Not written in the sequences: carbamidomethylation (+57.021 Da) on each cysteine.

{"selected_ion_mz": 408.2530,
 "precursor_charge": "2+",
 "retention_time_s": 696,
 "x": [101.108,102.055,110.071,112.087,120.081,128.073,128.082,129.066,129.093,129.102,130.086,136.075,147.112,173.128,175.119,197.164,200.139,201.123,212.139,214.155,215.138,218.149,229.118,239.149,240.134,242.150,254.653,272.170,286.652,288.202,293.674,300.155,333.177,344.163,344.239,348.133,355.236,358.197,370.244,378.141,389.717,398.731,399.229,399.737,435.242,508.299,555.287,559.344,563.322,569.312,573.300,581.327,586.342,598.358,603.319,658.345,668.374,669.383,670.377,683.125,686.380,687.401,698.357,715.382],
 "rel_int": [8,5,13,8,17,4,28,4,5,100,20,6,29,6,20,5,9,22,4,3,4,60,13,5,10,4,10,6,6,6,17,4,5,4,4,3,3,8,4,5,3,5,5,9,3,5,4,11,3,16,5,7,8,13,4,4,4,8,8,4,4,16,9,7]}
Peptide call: KQLIDAK [99%]
Share of listed intensity explained: 52%; Backbone bonds with an ion: 6 of 6; Protein's organism: Marchantia polymorpha; Measured neutral mass: 814.491 Da
Assigned peaks: a1+ at 101.108 | y1-H2O+ at 129.102 | y1-NH3+ at 130.086 | y1+ at 147.112 | y2-H2O+ at 200.139 | y2-NH3+ at 201.123 | y2+ at 218.149 | b2-H2O+ at 239.149 | b2-NH3+ at 240.134 | internal IDA at 300.155 | y3+ at 333.177 | internal QLI at 355.236 | b3+ at 370.244 | precursor-NH3++ at 399.737 | y5+ at 559.344 | b5-NH3+ at 581.327 | b5+ at 598.358 | y6-NH3+ at 670.377 | y6+ at 687.401

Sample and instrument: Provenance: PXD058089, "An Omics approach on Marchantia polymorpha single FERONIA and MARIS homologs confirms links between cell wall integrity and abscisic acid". This one is from Marchantia polymorpha. Sample details: run type: fraction series; material: thallus with rhizoids; pooled conditions: Tak-1, Tak-2, Mpfer-1, Mpmri-1; extract: strong cation exchange fractionation; fraction: SCX fraction 8. Protease: trypsin. The spectra come from Q Exactive Plus, and fragmentation was by HCD.